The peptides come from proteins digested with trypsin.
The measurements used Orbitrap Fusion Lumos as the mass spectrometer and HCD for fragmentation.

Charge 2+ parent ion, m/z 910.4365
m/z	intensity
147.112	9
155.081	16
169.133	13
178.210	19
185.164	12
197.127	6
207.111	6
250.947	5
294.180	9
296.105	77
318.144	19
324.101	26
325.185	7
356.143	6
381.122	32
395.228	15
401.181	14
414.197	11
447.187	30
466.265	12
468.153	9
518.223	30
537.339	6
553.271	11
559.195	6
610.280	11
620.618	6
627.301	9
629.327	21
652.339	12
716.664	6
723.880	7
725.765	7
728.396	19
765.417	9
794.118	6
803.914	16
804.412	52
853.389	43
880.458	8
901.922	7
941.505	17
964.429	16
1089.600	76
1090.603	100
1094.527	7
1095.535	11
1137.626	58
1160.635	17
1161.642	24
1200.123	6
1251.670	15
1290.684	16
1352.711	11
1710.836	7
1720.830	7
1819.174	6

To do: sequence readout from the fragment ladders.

Since the precursor at m/z 910.4365 has charge 2+, its neutral mass is 1818.858 Da.

y-ion ladder, read starting at the C-terminus, from H2O plus a proton (19.018):
y1 147.112: +128.094 = K
y2 294.180: +147.068 = F
y3 395.228: +101.048 = T
y4 466.265: +71.037 = A
y5 629.327: +163.062 = Y
y6 728.396: +99.069 = V
y8 941.505: +213.109 = perhaps G + R, or N + V (order unknown)
y10 1137.626: +196.121 = perhaps P + V (order unknown)
y11 1251.670: +114.044 = N
y12 1352.711: +101.041 = T
Mass difference, last y ion to MH+: 467.15 = a gap, left open

Here is the b series, read from the N-terminus and starting from a proton (1.007):
b2 324.101: +323.094 = perhaps C(+57.02) + Y (order unknown)
b3 381.122: +57.021 = G
b4 468.153: +87.031 = S

Result: {323.094}GSTN{196.121}{213.109}VYATFK, incomplete where a mass is shown.

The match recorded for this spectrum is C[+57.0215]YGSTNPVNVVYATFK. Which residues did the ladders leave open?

The gap of 323.094 is C[+57.0215]Y, calculated 323.094.
The gap of 196.121 is PV, calculated 196.121.
The gap of 213.109 is NV, calculated 213.111.
Its calculated mass is 1818.861 Da, and the precursor gives 1818.858.

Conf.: near certain, 99%
Fragment matches: 147.112 y1, 294.180 y2, 296.105 a2, 324.101 b2, 381.122 b3, 395.228 y3, 466.265 y4, 468.153 b4, 629.327 y5, 728.396 y6, 901.922 p-NH3(2+), 941.505 y8, 1137.626 y10, 1251.670 y11, 1352.711 y12
Looks chimeric with: AGEGVVNPDGTLTAGPVVLQPEEYTSK (3+, m/z 910.13): 414.197 b5, 627.301 y5, 853.389 y7, 1094.527 y9